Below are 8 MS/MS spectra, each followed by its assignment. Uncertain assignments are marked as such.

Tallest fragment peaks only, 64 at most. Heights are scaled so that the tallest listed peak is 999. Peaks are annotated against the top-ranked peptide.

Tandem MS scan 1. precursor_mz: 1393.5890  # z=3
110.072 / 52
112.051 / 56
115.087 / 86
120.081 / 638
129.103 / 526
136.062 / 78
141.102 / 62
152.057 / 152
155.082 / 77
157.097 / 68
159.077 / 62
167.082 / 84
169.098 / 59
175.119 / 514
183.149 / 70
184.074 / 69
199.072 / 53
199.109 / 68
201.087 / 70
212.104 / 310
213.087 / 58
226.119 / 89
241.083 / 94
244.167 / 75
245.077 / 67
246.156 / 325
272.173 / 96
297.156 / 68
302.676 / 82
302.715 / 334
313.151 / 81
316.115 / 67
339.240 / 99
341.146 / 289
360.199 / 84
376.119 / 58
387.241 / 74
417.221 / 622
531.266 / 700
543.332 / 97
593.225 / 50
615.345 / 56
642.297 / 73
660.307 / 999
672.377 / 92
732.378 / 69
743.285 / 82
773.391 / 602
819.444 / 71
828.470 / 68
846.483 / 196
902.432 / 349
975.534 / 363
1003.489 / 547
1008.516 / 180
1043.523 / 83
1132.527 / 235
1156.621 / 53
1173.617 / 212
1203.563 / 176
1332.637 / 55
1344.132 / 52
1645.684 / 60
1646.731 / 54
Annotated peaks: 175.12 (y1 +R), 246.16 (y2 +A), 360.20 (y3 +N), 417.22 (y4 +G), 531.27 (y5 +N), 660.31 (y6 +E), 773.39 (y7 +I), 902.43 (y8 +E), 1003.49 (y9 +T), 1132.53 (y10 +E), 1203.56 (y11 +A), 157.10 (b2 +GV), 846.48 (b8), 975.53 (b9 +E), 1173.62 (b11 +PT), 642.30 (y6-H2O), 1645.68 (y15-H3PO4), 828.47 (b8-H2O), 129.10 (a2), 155.08 (internal GP), 159.08 (internal SA), 199.11 (internal PT), 201.09 (internal AE), 212.10 (internal PN), 245.08 (internal ED), 313.15 (internal TPN), 316.12 (internal AED), 339.24 (internal PLK), 341.15 (internal PNE), 376.12 (internal EDM), 120.08 (imm. F)
Proposed sequence: GVFGPLKFEPTPNESAEDMEEEDES[Phospho]EAETEIENGNAR picked at isotope +2
Probability: 70%
Also possible: GVFGPLKFEPTPNES[Phospho]AEDMEEEDESEAETEIENGNAR picked at isotope +2 15%

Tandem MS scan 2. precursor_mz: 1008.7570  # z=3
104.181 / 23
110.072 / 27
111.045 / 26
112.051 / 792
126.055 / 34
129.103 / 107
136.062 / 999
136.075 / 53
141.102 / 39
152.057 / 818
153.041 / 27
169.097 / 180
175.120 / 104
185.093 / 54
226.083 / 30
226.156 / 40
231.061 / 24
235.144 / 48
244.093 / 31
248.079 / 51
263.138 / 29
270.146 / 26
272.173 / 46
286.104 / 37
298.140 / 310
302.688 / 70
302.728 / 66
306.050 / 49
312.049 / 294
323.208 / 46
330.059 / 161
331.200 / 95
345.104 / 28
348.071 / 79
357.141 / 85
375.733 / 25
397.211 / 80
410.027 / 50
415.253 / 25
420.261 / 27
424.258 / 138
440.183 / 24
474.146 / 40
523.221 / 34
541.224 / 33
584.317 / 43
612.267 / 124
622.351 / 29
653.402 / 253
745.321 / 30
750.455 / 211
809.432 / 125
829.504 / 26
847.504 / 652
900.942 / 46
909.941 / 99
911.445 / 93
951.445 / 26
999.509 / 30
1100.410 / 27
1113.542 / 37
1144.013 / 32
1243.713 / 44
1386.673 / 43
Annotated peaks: 331.20 (y3 +PSK), 653.40 (y6 +PPK), 750.46 (y7 +P), 375.73 (y7^2+), 847.50 (y8 +P), 424.26 (y8^2+), 1243.71 (y12), 622.35 (y12^2+), 1144.01 (y21^2+), 231.06 (b2 +DD), 345.10 (b3 +N), 474.15 (b4 +E), 129.10 (y1-H2O), 829.50 (y8-H2O), 415.25 (y8-H2O^2+), 298.14 (internal EAP), 323.21 (internal PPK), 397.21 (internal PAEV), 420.26 (internal PPPK)
Proposed sequence: DDNEPS[Phospho]PARS[Phospho]QS[Phospho]GEAPAEVPPPPKPSK
Probability: 75%

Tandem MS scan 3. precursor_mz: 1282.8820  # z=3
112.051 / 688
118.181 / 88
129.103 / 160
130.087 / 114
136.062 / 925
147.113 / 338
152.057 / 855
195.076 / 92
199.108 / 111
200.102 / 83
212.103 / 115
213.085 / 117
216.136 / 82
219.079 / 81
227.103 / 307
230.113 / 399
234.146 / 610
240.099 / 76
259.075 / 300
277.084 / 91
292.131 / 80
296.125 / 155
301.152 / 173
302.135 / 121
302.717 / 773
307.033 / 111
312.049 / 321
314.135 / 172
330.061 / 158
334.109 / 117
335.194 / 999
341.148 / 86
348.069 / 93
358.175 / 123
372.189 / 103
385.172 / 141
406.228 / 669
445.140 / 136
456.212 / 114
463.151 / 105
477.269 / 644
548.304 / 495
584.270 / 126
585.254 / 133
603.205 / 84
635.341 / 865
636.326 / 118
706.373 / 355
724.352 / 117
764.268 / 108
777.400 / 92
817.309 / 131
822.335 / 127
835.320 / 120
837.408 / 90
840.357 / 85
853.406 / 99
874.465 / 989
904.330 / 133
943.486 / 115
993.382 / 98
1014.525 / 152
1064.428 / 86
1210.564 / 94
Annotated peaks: 147.11 (y1 +K), 234.15 (y2 +S), 335.19 (y3 +T), 406.23 (y4 +A), 477.27 (y5 +A), 548.30 (y6 +A), 635.34 (y7 +S), 706.37 (y8 +A), 777.40 (y9 +A), 874.47 (y10 +P), 302.14 (b3 +SDV), 764.27 (b7), 835.32 (b8 +A), 993.38 (b10 +SA), 1064.43 (b11 +A), 129.10 (y1-H2O), 130.09 (y1-NH3), 216.14 (y2-H2O), 943.49 (y11-H3PO4), 1014.53 (y12-H3PO4), 585.25 (b6-CH4SO), 817.31 (b8-H2O), 904.33 (b9-H2O), 199.11 (internal TP), 200.10 (internal AQ), 212.10 (internal QT-H2O), 219.08 (internal M[Oxidation]A), 227.10 (internal PE), 230.11 (internal QT), 259.08 (internal EM[Oxidation]-H2O), 277.08 (internal EM[Oxidation]), 296.13 (internal PES-H2O), 301.15 (internal AQT), 314.14 (internal PES), 334.11 (internal M[Oxidation]AD), 358.18 (internal QTQ), 372.19 (internal AAQT), 385.17 (internal APES), 456.21 (internal PESAA), 463.15 (internal EM[Oxidation]AD), 584.27 (internal PESAAQ)
Proposed sequence: SDVEM[Oxidation]ADASAAQTPAPESAAQTQQTDDAS[Phospho]PAASAAATSK picked at isotope +2
Probability: 85%

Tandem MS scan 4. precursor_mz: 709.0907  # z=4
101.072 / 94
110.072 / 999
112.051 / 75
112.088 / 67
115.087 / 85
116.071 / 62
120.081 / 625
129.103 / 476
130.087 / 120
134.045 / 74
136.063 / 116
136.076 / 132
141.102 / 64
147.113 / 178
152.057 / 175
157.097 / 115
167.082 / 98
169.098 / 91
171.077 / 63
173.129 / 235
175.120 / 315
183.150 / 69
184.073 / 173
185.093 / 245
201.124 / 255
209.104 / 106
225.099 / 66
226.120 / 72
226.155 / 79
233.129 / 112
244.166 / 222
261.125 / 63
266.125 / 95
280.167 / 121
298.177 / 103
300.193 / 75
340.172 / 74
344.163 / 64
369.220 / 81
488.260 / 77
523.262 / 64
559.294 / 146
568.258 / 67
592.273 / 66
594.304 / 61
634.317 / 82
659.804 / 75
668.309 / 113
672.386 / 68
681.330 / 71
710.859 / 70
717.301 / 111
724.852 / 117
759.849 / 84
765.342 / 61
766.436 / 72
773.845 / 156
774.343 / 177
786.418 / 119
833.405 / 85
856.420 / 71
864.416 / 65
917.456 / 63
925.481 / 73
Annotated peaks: 175.12 (y1 +R), 488.26 (y4 +GQQ), 559.29 (y5 +A), 672.39 (y6 +L), 786.42 (y7 +N), 917.46 (y8 +M), 634.32 (y12^2+), 856.42 (y23^3+), 266.13 (b2 +HQ), 568.26 (b14^3+), 280.17 (internal PLS-H2O), 298.18 (internal PLS), 101.07 (imm. Q), 110.07 (imm. H), 112.09 (imm. R-NH3)
Proposed sequence: HQT[Phospho]PQRTPNQPLSHAAAMNLAGQQR picked at isotope +1
Probability: 40%
Also possible: HQTPQRT[Phospho]PNQPLSHAAAMNLAGQQR picked at isotope +1 15%; HQTPQRTPNQPLS[Phospho]HAAAMNLAGQQR picked at isotope +1 10%; HQTPQRT[Phospho]PN[Deamidated]QPLSHAAAMNLAGQQR 5%

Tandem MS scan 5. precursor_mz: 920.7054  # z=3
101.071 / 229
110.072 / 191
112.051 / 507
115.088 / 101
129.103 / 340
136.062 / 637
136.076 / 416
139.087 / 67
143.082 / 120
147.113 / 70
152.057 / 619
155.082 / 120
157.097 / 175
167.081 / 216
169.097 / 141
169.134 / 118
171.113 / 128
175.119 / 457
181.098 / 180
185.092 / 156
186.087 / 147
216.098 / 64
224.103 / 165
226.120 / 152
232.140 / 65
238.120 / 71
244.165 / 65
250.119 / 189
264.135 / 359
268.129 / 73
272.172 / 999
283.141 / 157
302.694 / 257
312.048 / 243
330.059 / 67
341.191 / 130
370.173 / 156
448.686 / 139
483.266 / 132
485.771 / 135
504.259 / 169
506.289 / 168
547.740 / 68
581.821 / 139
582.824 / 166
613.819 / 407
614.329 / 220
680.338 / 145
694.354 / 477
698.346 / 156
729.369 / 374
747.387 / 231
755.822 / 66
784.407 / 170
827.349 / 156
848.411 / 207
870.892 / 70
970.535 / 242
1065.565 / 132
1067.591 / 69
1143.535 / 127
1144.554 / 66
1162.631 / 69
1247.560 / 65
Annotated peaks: 175.12 (y1 +R), 272.17 (y2 +P), 827.35 (y6), 185.09 (b2 +SP), 370.17 (b4 +GQ), 698.35 (b7 +QLS), 341.19 (y3-H3PO4), 504.26 (y4-H3PO4), 729.37 (y6-H3PO4), 448.69 (y7-H2O^2+), 547.74 (y9-H2O^2+), 167.08 (b2-H2O), 224.10 (b3-H2O), 680.34 (b7-H2O), 157.10 (a2), 283.14 (internal PGQ), 101.07 (imm. Q), 136.08 (imm. Y)
Proposed sequence: SPGQQLSPTS[Phospho]PT[Phospho]GYSPTSPQYS[Phospho]PR
Probability: 35%
Also possible: SPGQQLSPT[Phospho]S[Phospho]PTGYSPTSPQYS[Phospho]PR 30%; SPGQQLSPT[Phospho]SPT[Phospho]GYSPTSPQYS[Phospho]PR 5%

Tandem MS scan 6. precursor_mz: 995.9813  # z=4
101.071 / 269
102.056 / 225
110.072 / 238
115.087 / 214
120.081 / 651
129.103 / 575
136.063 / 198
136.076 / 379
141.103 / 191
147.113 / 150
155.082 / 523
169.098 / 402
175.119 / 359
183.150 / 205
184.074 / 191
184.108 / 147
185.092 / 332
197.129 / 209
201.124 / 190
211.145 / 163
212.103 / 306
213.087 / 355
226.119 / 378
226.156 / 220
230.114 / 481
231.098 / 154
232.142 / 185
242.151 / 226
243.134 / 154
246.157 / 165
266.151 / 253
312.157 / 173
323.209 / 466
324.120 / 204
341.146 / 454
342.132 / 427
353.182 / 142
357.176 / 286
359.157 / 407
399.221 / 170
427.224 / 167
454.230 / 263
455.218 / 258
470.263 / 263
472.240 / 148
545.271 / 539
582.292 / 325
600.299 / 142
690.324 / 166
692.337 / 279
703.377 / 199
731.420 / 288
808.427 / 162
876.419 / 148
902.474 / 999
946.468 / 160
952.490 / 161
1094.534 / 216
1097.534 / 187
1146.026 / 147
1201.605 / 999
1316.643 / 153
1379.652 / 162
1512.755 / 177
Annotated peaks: 175.12 (y1 +R), 232.14 (y2 +G), 545.27 (y5 +PSE), 692.34 (y6 +F), 902.47 (y8 +PL), 1201.61 (y11 +PAM), 1316.64 (y12 +D), 1512.76 (y14 +PV), 230.11 (b2 +QT), 359.16 (b3 +E), 472.24 (b4 +L), 600.30 (b5 +Q), 952.49 (y18-H3PO4^2+), 212.10 (b2-H2O), 213.09 (b2-NH3), 341.15 (b3-H2O), 342.13 (b3-NH3), 454.23 (b4-H2O), 455.22 (b4-NH3), 582.29 (b5-H2O), 101.07 (a1), 141.10 (internal PA-CO), 155.08 (internal PG), 169.10 (internal PA), 183.15 (internal PL-CO), 185.09 (internal PS), 197.13 (internal PV), 211.15 (internal PL), 226.12 (internal QP), 226.16 (internal PK), 231.10 (internal TE), 242.15 (internal LQ), 243.13 (internal EL), 266.15 (internal APP), 312.16 (internal PVD), 323.21 (internal PPK), 102.06 (imm. E), 110.07 (imm. H), 120.08 (imm. F)
Proposed sequence: QTELQPGMPAGGAGLHFTNAPPKS[Phospho]PVDPAMPLFPSEGR picked at isotope +1
Probability: 85%

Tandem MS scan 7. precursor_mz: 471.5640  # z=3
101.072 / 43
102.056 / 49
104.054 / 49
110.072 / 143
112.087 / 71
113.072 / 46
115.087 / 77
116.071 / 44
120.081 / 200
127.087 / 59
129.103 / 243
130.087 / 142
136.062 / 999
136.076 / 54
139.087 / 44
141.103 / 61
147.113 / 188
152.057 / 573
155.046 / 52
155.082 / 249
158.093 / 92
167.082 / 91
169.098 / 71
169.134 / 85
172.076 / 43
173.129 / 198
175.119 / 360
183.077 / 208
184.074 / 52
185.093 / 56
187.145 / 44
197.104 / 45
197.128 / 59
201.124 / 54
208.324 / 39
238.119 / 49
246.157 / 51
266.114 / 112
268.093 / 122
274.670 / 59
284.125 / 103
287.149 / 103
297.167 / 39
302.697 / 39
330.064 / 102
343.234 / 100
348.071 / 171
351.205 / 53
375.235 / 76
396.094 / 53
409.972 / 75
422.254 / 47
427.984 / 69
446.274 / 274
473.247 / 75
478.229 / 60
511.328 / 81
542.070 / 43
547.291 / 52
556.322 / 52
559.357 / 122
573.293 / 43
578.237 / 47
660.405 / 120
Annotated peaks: 147.11 (y1 +K), 343.23 (y3 +PV), 511.33 (y5 +PA), 129.10 (y1-H2O), 130.09 (y1-NH3), 197.10 (b2-NH3), 112.09 (imm. R-NH3), 120.08 (imm. F)
Proposed sequence: GRGNSFTT[Phospho]PAPVK picked at isotope +1
Probability: 30%
Also possible: GRGNSFT[Phospho]TPAPVK picked at isotope +1 10%; GRGNS[Phospho]FTTPAPVK picked at isotope +1 5%

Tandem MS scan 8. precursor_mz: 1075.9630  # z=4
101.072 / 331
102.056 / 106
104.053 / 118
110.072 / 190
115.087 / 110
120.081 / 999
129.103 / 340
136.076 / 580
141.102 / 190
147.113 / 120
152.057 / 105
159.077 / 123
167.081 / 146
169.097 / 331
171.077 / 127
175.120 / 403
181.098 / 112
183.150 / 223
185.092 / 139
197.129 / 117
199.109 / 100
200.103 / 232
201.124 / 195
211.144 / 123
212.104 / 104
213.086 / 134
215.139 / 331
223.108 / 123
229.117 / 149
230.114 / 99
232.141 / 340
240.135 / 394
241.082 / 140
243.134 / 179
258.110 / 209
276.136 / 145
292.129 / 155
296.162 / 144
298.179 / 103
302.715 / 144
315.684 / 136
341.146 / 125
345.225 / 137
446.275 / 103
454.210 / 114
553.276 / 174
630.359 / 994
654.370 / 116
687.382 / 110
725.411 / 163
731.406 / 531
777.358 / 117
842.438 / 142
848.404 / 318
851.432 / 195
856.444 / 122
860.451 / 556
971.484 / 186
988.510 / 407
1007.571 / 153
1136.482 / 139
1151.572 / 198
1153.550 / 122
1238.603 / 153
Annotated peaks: 175.12 (y1 +R), 232.14 (y2 +G), 345.23 (y3 +L), 446.28 (y4 +T), 630.36 (y6 +PS), 315.68 (y6^2+), 731.41 (y7 +T), 860.45 (y8 +E), 988.51 (y9 +Q), 1151.57 (y10 +Y), 1238.60 (y11 +S), 159.08 (b2 +SA), 230.11 (b3 +A), 454.21 (b5 +SH), 553.28 (b6 +V), 777.36 (b8 +SH), 848.40 (b9 +A), 842.44 (y8-H2O), 971.48 (y9-NH3), 212.10 (b3-H2O), 141.10 (internal AP-CO), 167.08 (internal PS-H2O), 169.10 (internal AP), 181.10 (internal TP-H2O), 185.09 (internal PS), 197.13 (internal TL-H2O), 199.11 (internal TP), 215.14 (internal TL), 258.11 (internal QE), 276.14 (internal FQ), 292.13 (internal YQ), 101.07 (imm. Q), 102.06 (imm. E), 110.07 (imm. H), 120.08 (imm. F), 136.08 (imm. Y)
Proposed sequence: SAASHVSHAPS[Phospho]VSDTDDTGHEAETSFQETSYQETPSTLGR picked at isotope +1
Probability: 25%
Also possible: SAASHVSHAPSVS[Phospho]DTDDTGHEAETSFQETSYQETPSTLGR picked at isotope +1 20%; SAASHVSHAPSVSDTDDTGHEAETS[Phospho]FQETSYQETPSTLGR picked at isotope +1 10%; SAASHVSHAPSVSDT[Phospho]DDTGHEAETSFQETSYQETPSTLGR picked at isotope +1 10%

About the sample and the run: Biological source: Neurospora crassa. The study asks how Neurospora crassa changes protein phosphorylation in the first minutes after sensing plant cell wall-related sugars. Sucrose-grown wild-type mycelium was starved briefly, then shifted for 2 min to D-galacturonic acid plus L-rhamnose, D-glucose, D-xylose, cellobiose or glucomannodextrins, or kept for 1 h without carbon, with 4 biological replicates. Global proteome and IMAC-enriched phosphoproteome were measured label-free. Proteins were cut into peptides with trypsin. MS instrument: Q Exactive.